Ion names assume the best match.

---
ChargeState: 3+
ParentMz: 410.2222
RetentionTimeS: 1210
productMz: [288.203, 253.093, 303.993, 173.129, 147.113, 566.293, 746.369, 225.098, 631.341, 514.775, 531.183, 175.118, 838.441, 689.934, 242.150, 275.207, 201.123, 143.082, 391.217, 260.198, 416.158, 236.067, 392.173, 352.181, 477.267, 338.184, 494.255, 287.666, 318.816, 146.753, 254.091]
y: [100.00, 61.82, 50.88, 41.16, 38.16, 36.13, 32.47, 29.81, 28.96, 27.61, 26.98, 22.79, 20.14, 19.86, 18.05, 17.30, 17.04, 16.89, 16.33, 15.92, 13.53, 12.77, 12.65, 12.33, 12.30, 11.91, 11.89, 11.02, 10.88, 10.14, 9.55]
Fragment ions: 147.113 is y_1 +K; 275.207 is y_2 +K; 477.267 is y_4 +SD; 287.666 is y_5²⁺ +P; 631.341 is y_6 +G; 746.369 is y_7 +D; 494.255 is y_10²⁺ +AAV; 242.150 is b_2 +LQ
Assignment: LQAAVDGPSDKK
ID confidence: 0.99
Mods: none; Precursor error: -0.9 ppm; Backbone bonds with an ion: 7 of 11; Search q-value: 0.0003; From protein: B-cell receptor-associated protein (BCAP31, Q5E9F1); Protein positions: 232-243; Observed mass: 1227.645 Da

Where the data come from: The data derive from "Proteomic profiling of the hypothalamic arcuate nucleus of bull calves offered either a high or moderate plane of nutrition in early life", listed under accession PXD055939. Biological source: Bos taurus. Tissue homogenised with beads, protein extracted and digested with the PreOmics iST kit; peptides in 3% acetonitrile/0.1% formic acid analysed by label-free nanoLC-MS/MS on an M-Class UPLC coupled to a Q Exactive HF-X; MaxQuant/Andromeda search. Recorded for this sample: material: hypothalamic arcuate nucleus. Protease: trypsin. Note that fragmentation was by HCD.